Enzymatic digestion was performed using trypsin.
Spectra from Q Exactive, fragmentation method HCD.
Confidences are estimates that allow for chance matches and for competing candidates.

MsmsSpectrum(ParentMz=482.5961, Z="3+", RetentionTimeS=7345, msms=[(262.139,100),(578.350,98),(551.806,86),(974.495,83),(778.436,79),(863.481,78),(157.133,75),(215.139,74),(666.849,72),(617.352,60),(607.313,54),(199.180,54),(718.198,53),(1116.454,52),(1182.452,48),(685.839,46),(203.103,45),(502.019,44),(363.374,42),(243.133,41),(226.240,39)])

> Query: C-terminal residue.
Lysine (K)

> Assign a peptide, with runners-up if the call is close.
- LTEKDLEEILDK, probability 99%

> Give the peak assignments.
215.139 (b2) | 262.139 (y2) | 551.806 (y9^2) | 607.313 (y10-H2O^2) | 617.352 (y5) | 666.849 (y11^2) | 974.495 (y8)

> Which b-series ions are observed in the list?
b2.

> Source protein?
Uncharacterized protein (aq_397, O66716), residues 61 to 72.